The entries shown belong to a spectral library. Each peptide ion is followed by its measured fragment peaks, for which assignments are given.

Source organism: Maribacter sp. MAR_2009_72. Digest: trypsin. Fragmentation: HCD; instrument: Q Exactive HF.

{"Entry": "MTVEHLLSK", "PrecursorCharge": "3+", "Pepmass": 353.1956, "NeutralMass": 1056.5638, "peaks": [[74.06,5,"y1++"],[84.04,6,"imm. E-H2O"],[84.08,34,"imm. K-NH3"],[86.10,100,"imm. L/I"],[101.07,3],[102.05,5,"imm. E"],[104.05,37,"imm. M"],[110.07,13,"imm. H"],[120.08,10],[129.07,3],[129.10,26,"y1-H2O"],[130.09,9,"y1-NH3"],[136.08,6],[147.08,3],[147.11,15,"y1"],[155.12,4],[157.10,3],[160.08,10],[169.13,21],[173.13,31,"int. TV-CO"],[175.12,4],[183.11,5,"int. TV-H2O"],[187.14,3],[197.13,5],[199.18,29,"int. LL-CO"],[200.14,3],[201.12,11,"int. TV"],[205.10,3,"a2"],[216.13,2,"y2-H2O"],[227.18,4,"int. LL"],[234.14,7,"y2"],[251.15,4,"int. HL"],[267.11,3,"int. EH"],[277.17,6],[281.66,2],[299.19,4,"y5++"],[341.70,3],[347.23,6,"y3"],[363.71,3,"y6++"],[366.18,3,"int. VEH"],[380.19,5,"int. EHL"],[385.22,3],[389.24,2],[404.26,6],[413.24,5,"y7++"],[414.74,4],[415.25,19],[432.26,5],[446.27,2],[460.31,6,"y4"],[463.77,3,"y8++"],[465.28,3],[476.26,4],[477.27,5],[517.34,5],[545.34,6],[562.30,3],[593.34,2],[597.37,8,"y5"],[632.36,6],[633.36,8],[726.41,11,"y6"],[731.42,5],[732.43,6]]}
Conf.: probable
Alternative assignments: MTVEHLISK (unlikely)

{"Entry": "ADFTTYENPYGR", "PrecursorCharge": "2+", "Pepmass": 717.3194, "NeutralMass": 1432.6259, "peaks": [[110.07,5],[120.08,100,"imm. F"],[129.10,13],[130.07,8],[130.09,5],[131.12,44],[136.08,19,"imm. Y"],[141.07,5],[147.11,10],[159.08,6,"a2"],[159.09,10],[175.12,8,"y1"],[185.09,13],[187.07,13,"b2"],[208.10,8],[213.09,5],[213.38,5],[214.16,6],[216.10,6],[221.13,20,"int. FT-CO"],[225.12,26],[231.11,7,"int. FT-H2O"],[232.14,11,"y2"],[235.11,7],[237.12,5],[242.15,49],[249.12,11,"int. FT"],[288.13,5],[329.18,7],[332.16,6],[334.14,13,"b3"],[346.14,7],[377.20,14],[389.18,5],[395.20,7,"y3"],[412.22,5],[417.18,11,"b4-H2O"],[418.22,9],[435.19,5,"b4"],[492.26,47,"y4"],[500.21,8],[518.22,9,"b5-H2O"],[532.74,9],[563.28,32],[589.27,5,"y5-NH3"],[592.74,5],[606.30,46,"y5"],[651.82,16],[662.35,16],[735.34,48,"y6"],[777.38,6],[875.48,9],[891.42,32],[898.41,69,"y7"],[907.47,10],[981.45,5,"y8-H2O"],[999.45,74,"y8"],[1004.50,16],[1100.50,36,"y9"],[1105.54,13],[1174.56,6],[1192.59,69],[1247.58,6],[1303.62,7]]}
Conf.: confident

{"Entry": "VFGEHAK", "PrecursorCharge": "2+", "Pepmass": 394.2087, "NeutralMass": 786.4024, "peaks": [[55.05,7],[69.58,2],[69.61,2],[72.08,100,"imm. V"],[72.09,3],[84.08,7,"imm. K-NH3"],[100.10,2],[110.07,4,"imm. H"],[120.08,42,"imm. F"],[123.99,2],[129.10,7,"y1-H2O"],[131.07,2],[147.11,3,"y1"],[152.12,2],[204.13,4],[209.10,3,"int. HA"],[218.15,4,"y2"],[219.15,41,"a2"],[247.14,6,"b2"],[254.82,2],[302.39,2],[304.09,5],[307.65,2],[324.13,7,"int. GEH"],[344.67,11,"y6++"],[355.21,9,"y3"],[369.14,2],[371.39,2],[380.69,8],[382.72,2],[415.36,2],[443.20,2],[468.25,3],[471.19,3],[541.27,32,"y5"],[585.34,3],[688.34,11,"y6"],[745.77,2]]}
Conf.: probable

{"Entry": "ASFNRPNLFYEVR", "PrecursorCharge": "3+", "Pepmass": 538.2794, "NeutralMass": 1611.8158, "peaks": [[113.07,8],[120.08,79,"imm. F"],[129.10,3],[131.08,30,"a2"],[136.08,14,"imm. Y"],[142.10,3],[158.09,5,"y1-NH3"],[159.08,23,"b2"],[159.09,3],[175.12,22,"y1"],[207.11,13,"int. SF-CO"],[212.10,6,"int. PN"],[213.38,5],[235.11,4,"int. SF"],[254.12,4],[257.16,6,"y2-NH3"],[271.15,4,"int. NR"],[274.19,60,"y2"],[283.14,4],[288.13,3,"b3-H2O"],[293.11,4,"int. YE"],[357.71,3],[403.23,14,"y3"],[418.22,6,"int. FNR"],[436.74,3],[445.24,3],[482.25,3,"int. NRPN"],[566.19,3],[566.29,52,"y4"],[576.29,5,"b5"],[597.32,8,"y9++"],[629.31,7],[645.83,5,"y10-NH3++"],[646.34,6,"y10-NH3++ M+1"],[654.34,45,"y10++"],[654.96,3],[659.83,3],[713.23,3],[713.36,32,"y5"],[715.39,2],[716.35,4],[719.36,6,"y11-NH3++"],[727.88,100,"y11++"],[742.40,7],[743.39,3],[759.40,3],[762.39,8,"y12-H2O++"],[762.89,10,"y12-H2O++ M+1"],[770.35,3,"b7-NH3"],[771.39,52,"y12++"],[776.38,7],[787.38,14,"b7"],[826.44,4,"y6"],[829.43,7],[872.47,10,"a8"],[900.47,9,"b8"],[940.49,3,"y7"],[1034.50,5],[1037.54,24,"y8"],[1047.53,3,"b9"],[1153.57,3],[1181.58,9],[1268.60,6],[1280.64,3]]}
Conf.: confident

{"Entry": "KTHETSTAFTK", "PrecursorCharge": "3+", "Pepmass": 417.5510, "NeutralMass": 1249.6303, "peaks": [[102.06,25,"imm. E"],[110.07,32,"imm. H"],[120.08,52,"imm. F"],[129.10,100,"y1-H2O"],[130.09,39,"y1-NH3"],[136.08,5],[138.07,7],[143.12,14],[147.11,60,"y1"],[156.08,16],[161.60,6],[171.08,6,"int. TS-H2O"],[171.11,6],[173.09,5,"int. TA"],[175.12,16],[175.60,5,"b3-NH3++"],[185.13,5],[189.09,11,"int. TS"],[212.14,5,"b2-H2O"],[213.39,7],[226.12,11],[230.15,15,"b2"],[239.11,21,"int. TH"],[240.11,8,"b4-NH3++"],[248.16,42,"y2"],[249.12,9,"int. FT"],[260.20,7],[261.20,14],[267.11,10,"int. HE"],[267.64,9],[275.21,10],[276.64,8],[281.63,17],[289.16,6],[290.64,16,"b5-NH3++"],[299.16,6,"b5++"],[303.21,8],[304.09,7],[316.15,5],[320.16,9,"int. TAF"],[325.15,11],[350.18,8,"b3-NH3"],[367.21,9,"b3"],[368.16,12,"int. THE"],[384.69,7],[395.23,33,"y3"],[396.15,5],[399.87,7],[405.87,12],[411.87,6,"precursor-NH3+++"],[466.27,28,"y4"],[479.23,7,"b4-NH3"],[511.25,6,"y9++"],[512.26,8],[561.78,5,"y10++"],[562.27,9],[567.32,20,"y5"],[631.29,5],[654.35,23,"y6"],[663.31,14],[755.39,10,"y7"],[839.39,6,"b8-NH3"],[856.41,6,"b8"],[884.43,7,"y8"]]}
Conf.: confident